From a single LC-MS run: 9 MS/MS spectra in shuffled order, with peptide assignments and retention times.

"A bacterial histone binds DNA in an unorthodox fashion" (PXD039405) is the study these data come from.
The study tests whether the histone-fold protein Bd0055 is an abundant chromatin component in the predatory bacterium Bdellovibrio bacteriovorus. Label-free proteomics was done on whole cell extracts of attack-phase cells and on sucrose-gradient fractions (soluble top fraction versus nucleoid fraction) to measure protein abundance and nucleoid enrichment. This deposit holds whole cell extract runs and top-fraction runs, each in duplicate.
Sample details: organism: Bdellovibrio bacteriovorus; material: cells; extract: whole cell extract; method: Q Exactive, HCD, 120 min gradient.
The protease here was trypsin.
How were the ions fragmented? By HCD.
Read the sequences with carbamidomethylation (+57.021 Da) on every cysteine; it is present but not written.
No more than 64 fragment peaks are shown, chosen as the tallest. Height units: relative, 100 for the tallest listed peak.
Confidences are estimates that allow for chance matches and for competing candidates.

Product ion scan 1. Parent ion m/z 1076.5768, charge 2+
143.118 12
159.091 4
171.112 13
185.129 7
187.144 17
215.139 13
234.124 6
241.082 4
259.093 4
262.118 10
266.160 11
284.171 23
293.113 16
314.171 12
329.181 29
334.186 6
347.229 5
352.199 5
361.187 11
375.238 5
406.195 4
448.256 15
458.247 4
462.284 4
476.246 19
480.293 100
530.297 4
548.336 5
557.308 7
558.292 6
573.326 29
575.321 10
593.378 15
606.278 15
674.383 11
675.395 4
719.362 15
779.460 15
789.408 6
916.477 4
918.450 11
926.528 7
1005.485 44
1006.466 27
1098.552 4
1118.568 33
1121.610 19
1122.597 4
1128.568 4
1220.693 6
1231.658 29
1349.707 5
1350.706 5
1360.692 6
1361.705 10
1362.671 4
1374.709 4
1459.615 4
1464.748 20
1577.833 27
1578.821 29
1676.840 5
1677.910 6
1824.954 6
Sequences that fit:
1) TLNFVLDEVDQVWLPVHK 99%
Fragment ions:
143.118 12 ?
159.091 4 Imm-W
171.112 13 ?
185.129 7 ?
187.144 17 a2
215.139 13 b2
234.124 6 int. NF-CO
241.082 4 ?
259.093 4 ?
262.118 10 int. NF
266.160 11 y2-H2O
284.171 23 y2
293.113 16 ?
314.171 12 ?
329.181 29 b3
334.186 6 int. PVH
347.229 5 ?
352.199 5 ?
361.187 11 int. NFV
375.238 5 ?
406.195 4 ?
448.256 15 a4
458.247 4 b4-H2O
462.284 4 y4-H2O
476.246 19 b4
480.293 100 y4
530.297 4 ?
548.336 5 ?
557.308 7 b5-H2O
558.292 6 b5-NH3
573.326 29 ?
575.321 10 b5
593.378 15 y5
606.278 15 ?
674.383 11 ?
675.395 4 ?
719.362 15 ?
779.460 15 y6
789.408 6 ?
916.477 4 ?
918.450 11 ?
926.528 7 ?
1005.485 44 ?
1006.466 27 ?
1098.552 4 ?
1118.568 33 ?
1121.610 19 y9
1122.597 4 ?
1128.568 4 b10-H2O
1220.693 6 y10
1231.658 29 ?
1349.707 5 y11
1350.706 5 y11 M+1
1360.692 6 ?
1361.705 10 ?
1362.671 4 ?
1374.709 4 ?
1459.615 4 ?
1464.748 20 y12
1577.833 27 y13
1578.821 29 ?
1676.840 5 ?
1677.910 6 ?
1824.954 6 ?
tR = 133.9 min

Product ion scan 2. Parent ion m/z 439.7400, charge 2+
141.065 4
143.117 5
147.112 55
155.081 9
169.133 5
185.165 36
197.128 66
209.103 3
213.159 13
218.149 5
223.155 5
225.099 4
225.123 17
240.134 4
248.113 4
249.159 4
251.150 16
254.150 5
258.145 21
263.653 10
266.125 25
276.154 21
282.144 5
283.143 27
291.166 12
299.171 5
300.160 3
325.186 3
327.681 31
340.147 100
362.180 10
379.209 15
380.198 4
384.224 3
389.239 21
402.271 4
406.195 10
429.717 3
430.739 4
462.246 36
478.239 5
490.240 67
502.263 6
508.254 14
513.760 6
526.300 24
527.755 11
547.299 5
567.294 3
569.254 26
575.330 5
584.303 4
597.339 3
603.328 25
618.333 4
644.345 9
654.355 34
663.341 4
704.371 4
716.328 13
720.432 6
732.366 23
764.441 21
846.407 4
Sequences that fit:
1) (-17.03)-QLGAHLEK 99%
Fragment ions:
141.065 4 ?
143.117 5 ?
147.112 55 y1
155.081 9 ?
169.133 5 ?
185.165 36 ?
197.128 66 a2
209.103 3 int. AH
213.159 13 ?
218.149 5 ?
223.155 5 int. HL-CO
225.099 4 ?
225.123 17 b2
240.134 4 ?
248.113 4 ?
249.159 4 ?
251.150 16 int. HL
254.150 5 a3
258.145 21 y2-H2O
263.653 10 y4^2
266.125 25 int. GAH
276.154 21 y2
282.144 5 b3
283.143 27 ?
291.166 12 ?
299.171 5 y5^2
300.160 3 ?
325.186 3 ?
327.681 31 y6^2
340.147 100 ?
362.180 10 ?
379.209 15 int. LGAH
380.198 4 ?
384.224 3 y7^2
389.239 21 y3
402.271 4 ?
406.195 10 ?
429.717 3 ?
430.739 4 ?
462.246 36 a5
478.239 5 ?
490.240 67 b5
502.263 6 ?
508.254 14 ?
513.760 6 ?
526.300 24 y4
527.755 11 ?
547.299 5 ?
567.294 3 ?
569.254 26 ?
575.330 5 a6
584.303 4 ?
597.339 3 y5
603.328 25 b6
618.333 4 ?
644.345 9 ?
654.355 34 y6
663.341 4 ?
704.371 4 a7
716.328 13 ?
720.432 6 ?
732.366 23 b7
764.441 21 ?
846.407 4 ?
tR = 60.8 min

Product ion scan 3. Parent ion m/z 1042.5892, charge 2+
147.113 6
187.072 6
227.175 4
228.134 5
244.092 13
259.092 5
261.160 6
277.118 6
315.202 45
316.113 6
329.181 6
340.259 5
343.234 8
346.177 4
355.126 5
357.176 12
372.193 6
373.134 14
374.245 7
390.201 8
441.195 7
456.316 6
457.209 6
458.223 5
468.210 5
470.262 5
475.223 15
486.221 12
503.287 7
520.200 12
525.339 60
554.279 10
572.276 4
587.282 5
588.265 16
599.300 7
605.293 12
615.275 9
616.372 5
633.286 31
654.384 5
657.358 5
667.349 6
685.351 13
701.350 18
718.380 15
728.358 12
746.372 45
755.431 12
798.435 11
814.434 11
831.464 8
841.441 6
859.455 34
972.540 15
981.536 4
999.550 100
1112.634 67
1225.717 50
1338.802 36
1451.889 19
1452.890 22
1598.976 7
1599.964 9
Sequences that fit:
1) IGGEEFLLILPFTEPLPAK 99%
Fragment ions:
147.113 6 y1
187.072 6 int. GE
227.175 4 int. LL
228.134 5 b3
244.092 13 int. GGE
259.092 5 int. EE
261.160 6 int. FL
277.118 6 int. EF
315.202 45 y3
316.113 6 int. GEE
329.181 6 a4
340.259 5 int. LLI
343.234 8 ?
346.177 4 int. PFT
355.126 5 ?
357.176 12 b4
372.193 6 int. EFL-H2O
373.134 14 int. GGEE
374.245 7 int. FLL
390.201 8 int. EFL
441.195 7 ?
456.316 6 ?
457.209 6 ?
458.223 5 a5
468.210 5 b5-H2O
470.262 5 ?
475.223 15 ?
486.221 12 b5
503.287 7 int. EFLL
520.200 12 ?
525.339 60 y5
554.279 10 ?
572.276 4 ?
587.282 5 ?
588.265 16 ?
599.300 7 ?
605.293 12 a6
615.275 9 b6-H2O
616.372 5 ?
633.286 31 b6
654.384 5 y6
657.358 5 ?
667.349 6 ?
685.351 13 int. PFTEPL
701.350 18 ?
718.380 15 a7
728.358 12 b7-H2O
746.372 45 b7
755.431 12 y7
798.435 11 ?
814.434 11 ?
831.464 8 a8
841.441 6 b8-H2O
859.455 34 b8
972.540 15 b9
981.536 4 y9-H2O
999.550 100 y9
1112.634 67 y10
1225.717 50 y11
1338.802 36 y12
1451.889 19 y13
1452.890 22 y13 M+1
1598.976 7 ?
1599.964 9 ?
tR = 142.8 min

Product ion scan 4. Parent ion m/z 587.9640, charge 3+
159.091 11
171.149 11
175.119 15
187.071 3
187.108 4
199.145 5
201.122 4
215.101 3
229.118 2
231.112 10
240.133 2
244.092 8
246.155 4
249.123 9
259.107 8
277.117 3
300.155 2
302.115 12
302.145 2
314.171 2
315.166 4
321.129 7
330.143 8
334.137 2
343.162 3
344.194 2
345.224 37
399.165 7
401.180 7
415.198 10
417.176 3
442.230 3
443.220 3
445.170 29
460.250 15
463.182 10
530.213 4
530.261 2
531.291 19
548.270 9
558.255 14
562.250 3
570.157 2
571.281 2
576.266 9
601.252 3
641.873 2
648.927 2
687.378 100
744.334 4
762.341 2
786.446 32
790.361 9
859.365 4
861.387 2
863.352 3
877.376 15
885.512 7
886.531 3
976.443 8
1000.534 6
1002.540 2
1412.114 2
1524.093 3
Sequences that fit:
1) EFADIWDVVVGADVAR 99%
Fragment ions:
159.091 11 Imm-W
171.149 11 int. VV-CO
175.119 15 y1
187.071 3 int. AD
187.108 4 int. DV-CO
199.145 5 int. VV
201.122 4 int. DI-CO
215.101 3 int. DV
229.118 2 int. DI
231.112 10 ?
240.133 2 ?
244.092 8 int. GAD
246.155 4 y2
249.123 9 a2
259.107 8 b2-H2O
277.117 3 b2
300.155 2 int. ADI
302.115 12 int. WD
302.145 2 ?
314.171 2 int. DVV
315.166 4 ?
321.129 7 ?
330.143 8 b3-H2O
334.137 2 int. FAD
343.162 3 int. VGAD
344.194 2 y7^2
345.224 37 y3
399.165 7 ?
401.180 7 int. WDV
415.198 10 int. DIW
417.176 3 ?
442.230 3 ?
443.220 3 y4-NH3
445.170 29 b4-H2O
460.250 15 y4
463.182 10 b4
530.213 4 ?
530.261 2 ?
531.291 19 y5
548.270 9 a5
558.255 14 b5-H2O
562.250 3 ?
570.157 2 ?
571.281 2 y6-NH3
576.266 9 b5
601.252 3 ?
641.873 2 ?
648.927 2 ?
687.378 100 y7
744.334 4 b6-H2O
762.341 2 b6
786.446 32 y8
790.361 9 ?
859.365 4 b7-H2O
861.387 2 ?
863.352 3 ?
877.376 15 b7
885.512 7 y9
886.531 3 ?
976.443 8 b8
1000.534 6 y10
1002.540 2 ?
1412.114 2 ?
1524.093 3 ?
tR = 140.9 min

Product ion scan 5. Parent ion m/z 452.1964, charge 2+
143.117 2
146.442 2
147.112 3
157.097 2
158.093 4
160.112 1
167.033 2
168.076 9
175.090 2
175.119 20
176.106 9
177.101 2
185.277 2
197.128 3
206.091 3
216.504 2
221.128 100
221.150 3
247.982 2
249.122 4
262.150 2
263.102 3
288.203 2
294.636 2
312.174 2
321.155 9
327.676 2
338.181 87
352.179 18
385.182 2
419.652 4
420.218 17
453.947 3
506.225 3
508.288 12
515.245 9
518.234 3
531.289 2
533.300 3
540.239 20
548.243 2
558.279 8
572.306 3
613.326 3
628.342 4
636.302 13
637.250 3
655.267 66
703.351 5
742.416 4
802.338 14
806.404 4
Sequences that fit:
1) TFDSDYR 99%
Fragment ions:
143.117 2 ?
146.442 2 ?
147.112 3 ?
157.097 2 ?
158.093 4 y1-NH3
160.112 1 ?
167.033 2 ?
168.076 9 ?
175.090 2 ?
175.119 20 y1
176.106 9 ?
177.101 2 ?
185.277 2 ?
197.128 3 ?
206.091 3 ?
216.504 2 ?
221.128 100 a2
221.150 3 ?
247.982 2 ?
249.122 4 b2
262.150 2 ?
263.102 3 int. FD
288.203 2 ?
294.636 2 ?
312.174 2 ?
321.155 9 y2-NH3
327.676 2 ?
338.181 87 y2
352.179 18 ?
385.182 2 ?
419.652 4 ?
420.218 17 ?
453.947 3 ?
506.225 3 ?
508.288 12 ?
515.245 9 ?
518.234 3 ?
531.289 2 ?
533.300 3 ?
540.239 20 y4
548.243 2 ?
558.279 8 ?
572.306 3 ?
613.326 3 ?
628.342 4 ?
636.302 13 ?
637.250 3 y5-H2O
655.267 66 y5
703.351 5 ?
742.416 4 ?
802.338 14 y6
806.404 4 ?
tR = 52.1 min

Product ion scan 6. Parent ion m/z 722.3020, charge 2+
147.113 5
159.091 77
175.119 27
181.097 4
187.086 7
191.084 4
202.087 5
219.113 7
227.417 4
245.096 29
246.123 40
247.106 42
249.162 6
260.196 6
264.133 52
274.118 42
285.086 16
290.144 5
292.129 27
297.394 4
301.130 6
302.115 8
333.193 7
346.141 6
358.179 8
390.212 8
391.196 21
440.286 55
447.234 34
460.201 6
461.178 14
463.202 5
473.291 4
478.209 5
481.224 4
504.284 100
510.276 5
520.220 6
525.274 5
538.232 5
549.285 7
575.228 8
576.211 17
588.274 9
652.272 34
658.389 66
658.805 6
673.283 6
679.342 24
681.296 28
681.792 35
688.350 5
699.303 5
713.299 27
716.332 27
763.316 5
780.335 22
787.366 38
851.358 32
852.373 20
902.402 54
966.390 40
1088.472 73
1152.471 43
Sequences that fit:
1) QYWDAQNM(+15.99)TDR 99%
Fragment ions:
147.113 5 ?
159.091 77 Imm-W
175.119 27 y1
181.097 4 ?
187.086 7 ?
191.084 4 ?
202.087 5 ?
219.113 7 ?
227.417 4 ?
245.096 29 ?
246.123 40 ?
247.106 42 ?
249.162 6 ?
260.196 6 ?
264.133 52 a2
274.118 42 b2-H2O
285.086 16 ?
290.144 5 y2
292.129 27 b2
297.394 4 ?
301.130 6 ?
302.115 8 ?
333.193 7 ?
346.141 6 ?
358.179 8 ?
390.212 8 ?
391.196 21 y3
440.286 55 ?
447.234 34 ?
460.201 6 b3-H2O
461.178 14 b3-NH3
463.202 5 ?
473.291 4 ?
478.209 5 b3
481.224 4 ?
504.284 100 ?
510.276 5 ?
520.220 6 y4-H2O
525.274 5 ?
538.232 5 y4
549.285 7 ?
575.228 8 b4-H2O
576.211 17 b4-NH3
588.274 9 y5-CH4SO
652.272 34 y5
658.389 66 ?
658.805 6 ?
673.283 6 ?
679.342 24 ?
681.296 28 ?
681.792 35 ?
688.350 5 ?
699.303 5 ?
713.299 27 precursor-H2O^2
716.332 27 y6-CH4SO
763.316 5 y6-NH3
780.335 22 y6
787.366 38 y7-CH4SO
851.358 32 y7
852.373 20 ?
902.402 54 ?
966.390 40 y8
1088.472 73 y9-CH4SO
1152.471 43 y9
tR = 63.7 min

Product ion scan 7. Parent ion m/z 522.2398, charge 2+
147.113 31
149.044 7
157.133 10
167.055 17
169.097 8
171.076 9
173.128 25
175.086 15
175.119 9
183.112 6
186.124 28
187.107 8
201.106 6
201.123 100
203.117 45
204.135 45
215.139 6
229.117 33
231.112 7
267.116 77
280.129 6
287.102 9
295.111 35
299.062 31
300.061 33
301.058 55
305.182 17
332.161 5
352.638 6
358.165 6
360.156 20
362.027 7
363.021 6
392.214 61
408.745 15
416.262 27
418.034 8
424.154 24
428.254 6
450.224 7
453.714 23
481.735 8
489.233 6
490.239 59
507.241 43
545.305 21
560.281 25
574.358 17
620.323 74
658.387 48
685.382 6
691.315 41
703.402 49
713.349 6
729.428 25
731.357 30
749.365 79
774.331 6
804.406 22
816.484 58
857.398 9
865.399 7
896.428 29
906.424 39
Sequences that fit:
1) M(+15.99)FELDSTGK 99%
Fragment ions:
147.113 31 y1
149.044 7 ?
157.133 10 ?
167.055 17 ?
169.097 8 ?
171.076 9 ?
173.128 25 ?
175.086 15 ?
175.119 9 ?
183.112 6 ?
186.124 28 y2-H2O
187.107 8 y2-NH3
201.106 6 ?
201.123 100 ?
203.117 45 ?
204.135 45 y2
215.139 6 ?
229.117 33 ?
231.112 7 b2-CH4SO
267.116 77 a2
280.129 6 ?
287.102 9 ?
295.111 35 b2
299.062 31 ?
300.061 33 ?
301.058 55 ?
305.182 17 y3
332.161 5 ?
352.638 6 ?
358.165 6 ?
360.156 20 b3-CH4SO
362.027 7 ?
363.021 6 ?
392.214 61 y4
408.745 15 ?
416.262 27 ?
418.034 8 ?
424.154 24 b3
428.254 6 ?
450.224 7 ?
453.714 23 ?
481.735 8 ?
489.233 6 y5-H2O
490.239 59 precursor-CH4SO^2
507.241 43 y5
545.305 21 ?
560.281 25 ?
574.358 17 ?
620.323 74 y6
658.387 48 ?
685.382 6 ?
691.315 41 ?
703.402 49 ?
713.349 6 ?
729.428 25 ?
731.357 30 y7-H2O
749.365 79 y7
774.331 6 ?
804.406 22 ?
816.484 58 ?
857.398 9 ?
865.399 7 ?
896.428 29 y8
906.424 39 ?
tR = 67.6 min

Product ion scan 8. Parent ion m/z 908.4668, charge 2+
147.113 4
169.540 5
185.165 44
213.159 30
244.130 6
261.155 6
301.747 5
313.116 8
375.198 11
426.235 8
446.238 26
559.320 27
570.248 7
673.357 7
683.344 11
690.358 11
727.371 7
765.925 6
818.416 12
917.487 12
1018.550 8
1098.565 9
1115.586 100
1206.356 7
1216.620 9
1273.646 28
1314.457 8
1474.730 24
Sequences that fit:
1) VLEGGSGTPTVQMLANNK 99%
Fragment ions:
147.113 4 y1
169.540 5 ?
185.165 44 a2
213.159 30 b2
244.130 6 y2-NH3
261.155 6 y2
301.747 5 ?
313.116 8 ?
375.198 11 y3
426.235 8 int. PTVQ
446.238 26 y4
559.320 27 y5
570.248 7 ?
673.357 7 ?
683.344 11 b8-H2O
690.358 11 y6
727.371 7 ?
765.925 6 ?
818.416 12 y7
917.487 12 y8
1018.550 8 ?
1098.565 9 y10-NH3
1115.586 100 y10
1206.356 7 ?
1216.620 9 y11
1273.646 28 y12
1314.457 8 ?
1474.730 24 y15
tR = 91.1 min

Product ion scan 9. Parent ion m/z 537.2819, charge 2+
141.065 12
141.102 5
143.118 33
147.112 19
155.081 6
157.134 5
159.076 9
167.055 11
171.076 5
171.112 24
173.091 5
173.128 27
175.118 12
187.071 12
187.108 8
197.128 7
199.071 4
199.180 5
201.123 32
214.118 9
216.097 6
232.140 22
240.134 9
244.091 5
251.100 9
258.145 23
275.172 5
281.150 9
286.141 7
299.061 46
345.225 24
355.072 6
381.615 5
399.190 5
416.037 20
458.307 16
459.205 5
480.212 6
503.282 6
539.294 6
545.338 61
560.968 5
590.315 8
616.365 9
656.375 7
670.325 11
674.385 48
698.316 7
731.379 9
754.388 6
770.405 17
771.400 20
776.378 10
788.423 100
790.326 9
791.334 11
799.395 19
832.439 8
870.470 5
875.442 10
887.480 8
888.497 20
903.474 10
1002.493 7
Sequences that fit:
1) ADVNESLIGR 99%
Fragment ions:
141.065 12 ?
141.102 5 ?
143.118 33 int. IG-CO
147.112 19 ?
155.081 6 ?
157.134 5 ?
159.076 9 a2
167.055 11 ?
171.076 5 ?
171.112 24 int. IG
173.091 5 ?
173.128 27 int. SL-CO
175.118 12 y1
187.071 12 b2
187.108 8 ?
197.128 7 ?
199.071 4 ?
199.180 5 ?
201.123 32 int. SL
214.118 9 int. VN
216.097 6 int. NE-CO
232.140 22 y2
240.134 9 ?
244.091 5 int. NE
251.100 9 ?
258.145 23 a3
275.172 5 ?
281.150 9 ?
286.141 7 b3
299.061 46 ?
345.225 24 y3
355.072 6 ?
381.615 5 ?
399.190 5 ?
416.037 20 ?
458.307 16 y4
459.205 5 ?
480.212 6 ?
503.282 6 ?
539.294 6 ?
545.338 61 y5
560.968 5 ?
590.315 8 ?
616.365 9 ?
656.375 7 y6-H2O
670.325 11 ?
674.385 48 y6
698.316 7 ?
731.379 9 ?
754.388 6 ?
770.405 17 y7-H2O
771.400 20 y7-NH3
776.378 10 ?
788.423 100 y7
790.326 9 ?
791.334 11 ?
799.395 19 ?
832.439 8 ?
870.470 5 y8-NH3
875.442 10 ?
887.480 8 ?
888.497 20 ?
903.474 10 ?
1002.493 7 ?
tR = 70.4 min